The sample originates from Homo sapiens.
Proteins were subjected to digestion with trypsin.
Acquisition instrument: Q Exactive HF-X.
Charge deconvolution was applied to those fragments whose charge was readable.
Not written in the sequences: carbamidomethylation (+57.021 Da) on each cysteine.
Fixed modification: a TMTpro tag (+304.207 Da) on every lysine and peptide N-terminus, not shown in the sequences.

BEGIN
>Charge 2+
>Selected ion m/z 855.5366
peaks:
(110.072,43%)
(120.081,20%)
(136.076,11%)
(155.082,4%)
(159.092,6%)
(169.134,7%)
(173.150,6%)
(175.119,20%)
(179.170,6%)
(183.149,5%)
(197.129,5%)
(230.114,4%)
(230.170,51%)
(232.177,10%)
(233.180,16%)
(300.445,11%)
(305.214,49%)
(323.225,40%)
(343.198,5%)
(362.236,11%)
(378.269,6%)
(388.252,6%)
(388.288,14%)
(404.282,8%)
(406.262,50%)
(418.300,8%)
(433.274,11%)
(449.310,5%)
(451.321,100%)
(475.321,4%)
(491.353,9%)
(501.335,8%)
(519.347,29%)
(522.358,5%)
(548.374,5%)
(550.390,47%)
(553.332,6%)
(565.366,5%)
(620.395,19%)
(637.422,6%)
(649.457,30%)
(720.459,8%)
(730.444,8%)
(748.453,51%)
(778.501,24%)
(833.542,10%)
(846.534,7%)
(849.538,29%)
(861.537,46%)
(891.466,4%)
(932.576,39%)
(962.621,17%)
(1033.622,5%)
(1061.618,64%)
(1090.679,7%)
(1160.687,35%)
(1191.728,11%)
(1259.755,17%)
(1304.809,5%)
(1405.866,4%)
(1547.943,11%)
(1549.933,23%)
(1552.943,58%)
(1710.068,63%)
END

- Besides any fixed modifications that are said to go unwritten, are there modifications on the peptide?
  No.

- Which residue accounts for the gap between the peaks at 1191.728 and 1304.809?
  Measured gap 113.081 versus residue mass 113.084: a match to leucine or isoleucine (L/I).

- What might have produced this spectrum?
  TITQLAEVVK
P(correct): 99%
Alternatives: nothing close

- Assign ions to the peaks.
  451.32: y1
550.39: y2
649.46: y3
778.50: y4
849.54: y5
962.62: y6
1090.68: y7
1191.73: y8
1304.81: y9
406.26: b1
519.35: b2
620.40: b3
748.45: b4
861.54: b5
932.58: b6
1061.62: b7
1160.69: b8
1259.76: b9
501.34: b2-H2O
730.44: b4-H2O
378.27: a1
491.35: a2
720.46: a4
833.54: a5
1033.62: a7
846.53: precursor-H2O 2+
1710.07: precursor
230.11: int TQ
343.20: int ITQ
305.21: cleaved tag

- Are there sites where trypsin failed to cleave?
  No missed cleavages.